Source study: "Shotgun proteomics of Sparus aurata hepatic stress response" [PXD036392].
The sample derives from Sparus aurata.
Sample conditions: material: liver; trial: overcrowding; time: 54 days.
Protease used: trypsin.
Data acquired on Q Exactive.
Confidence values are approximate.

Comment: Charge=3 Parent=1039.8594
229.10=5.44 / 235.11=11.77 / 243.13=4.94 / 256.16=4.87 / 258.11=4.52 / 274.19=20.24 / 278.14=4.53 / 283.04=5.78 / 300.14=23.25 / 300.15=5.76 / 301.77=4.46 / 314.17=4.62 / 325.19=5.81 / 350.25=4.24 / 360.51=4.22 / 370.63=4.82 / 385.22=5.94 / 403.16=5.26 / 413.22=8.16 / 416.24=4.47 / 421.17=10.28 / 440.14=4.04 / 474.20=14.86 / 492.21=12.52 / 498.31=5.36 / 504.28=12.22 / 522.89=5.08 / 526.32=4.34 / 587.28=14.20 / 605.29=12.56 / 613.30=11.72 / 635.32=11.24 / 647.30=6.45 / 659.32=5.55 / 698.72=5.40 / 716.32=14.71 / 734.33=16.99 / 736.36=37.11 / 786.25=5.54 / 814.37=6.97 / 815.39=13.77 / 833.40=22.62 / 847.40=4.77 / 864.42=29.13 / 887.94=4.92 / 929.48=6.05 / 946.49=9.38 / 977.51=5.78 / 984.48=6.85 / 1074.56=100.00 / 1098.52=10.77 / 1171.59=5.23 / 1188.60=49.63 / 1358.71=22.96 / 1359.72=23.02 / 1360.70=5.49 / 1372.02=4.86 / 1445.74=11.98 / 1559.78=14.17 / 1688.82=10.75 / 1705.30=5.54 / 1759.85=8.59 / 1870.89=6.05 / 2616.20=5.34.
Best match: SFADALEVIPMALAENSGLNPIQTMTEVR, almost certain, 99%
Modified residues: none; Molecular formula: C135H221N35O45S2; Calculated monoisotopic mass: 3116.5522 Da; Precursor mass error: +1.3 ppm; Intensity explained: 81%; Taxon: Sparus aurata; Observed mass: 3116.556 Da; Order not shown by the fragments: S1-F2, A3-D4, P10-L13, G18-L19, T26-E27, V28-R29
Marked peaks: internal PM at 229.10, b2 at 235.11, internal LE at 243.13, internal ALA at 256.16, internal ADA at 258.11, y2 at 274.19, internal PMA at 300.14, internal DAL at 300.15, internal ALE at 314.17, internal LNP at 325.19, b4-H2O at 403.16, internal IPMA at 413.22, b4 at 421.17, b5-H2O at 474.20, b5 at 492.21, y4 at 504.28, b6-H2O at 587.28, b6 at 605.29, internal PMALAE at 613.30, y5 at 635.32, b7-H2O at 716.32, b7 at 734.33, y6 at 736.36, b8-H2O at 815.39, b8 at 833.40, y7-NH3 at 847.40, y7 at 864.42, b9 at 946.49, y8 at 977.51, y9 at 1074.56, y10-NH3 at 1171.59, y10 at 1188.60, b13 at 1358.71, b13 iso1 at 1359.72, y13 at 1445.74, y14 at 1559.78, y15 at 1688.82, b17 at 1759.85